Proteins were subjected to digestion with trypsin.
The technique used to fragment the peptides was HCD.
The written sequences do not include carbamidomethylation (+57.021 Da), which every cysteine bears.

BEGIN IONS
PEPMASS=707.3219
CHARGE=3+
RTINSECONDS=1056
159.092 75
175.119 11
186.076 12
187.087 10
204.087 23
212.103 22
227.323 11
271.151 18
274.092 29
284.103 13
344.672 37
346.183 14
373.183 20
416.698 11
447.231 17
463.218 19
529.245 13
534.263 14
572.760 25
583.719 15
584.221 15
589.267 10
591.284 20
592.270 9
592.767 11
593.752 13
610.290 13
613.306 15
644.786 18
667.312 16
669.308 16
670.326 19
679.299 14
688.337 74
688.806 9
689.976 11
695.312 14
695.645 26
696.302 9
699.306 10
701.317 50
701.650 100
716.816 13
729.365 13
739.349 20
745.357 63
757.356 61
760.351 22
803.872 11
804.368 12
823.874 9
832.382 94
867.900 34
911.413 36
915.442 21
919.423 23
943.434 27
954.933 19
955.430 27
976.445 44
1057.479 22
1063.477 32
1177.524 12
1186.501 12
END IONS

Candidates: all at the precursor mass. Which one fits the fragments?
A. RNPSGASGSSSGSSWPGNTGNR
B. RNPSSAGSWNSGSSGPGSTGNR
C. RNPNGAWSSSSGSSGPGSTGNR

B, sequence RNPSSAGSWNSGSSGPGSTGNR. The number of matched b and y ions is 5 for A, 26 for B and 20 for C.

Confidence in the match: confident, 99%
Peak labels:
Imm-W: 159.092
y(1): 175.119
int(NP): 212.103
b(2): 271.151
y(7)^2: 344.672
y(3): 346.183
y(8)^2: 373.183
y(9)^2: 416.698
y(4): 447.231
b(9)-18^2: 463.218
b(10)^2: 529.245
y(5): 534.263
b(11)^2: 572.760
y(13)^2: 589.267
y(6): 591.284
b(12)-18^2: 592.270
b(12)-18^2 isotope: 592.767
b(6): 613.306
b(13)^2: 644.786
b(7): 670.326
b(14)-18^2: 679.299
y(7): 688.337
parent-18^3: 701.317
parent-17^3: 701.650
b(15)^2: 716.816
a(8): 729.365
b(8)-18: 739.349
y(8): 745.357
b(8): 757.356
y(9): 832.382
a(9): 915.442
y(10): 919.423
b(9): 943.434
y(11): 976.445
b(10): 1057.479
y(12): 1063.477
y(13): 1177.524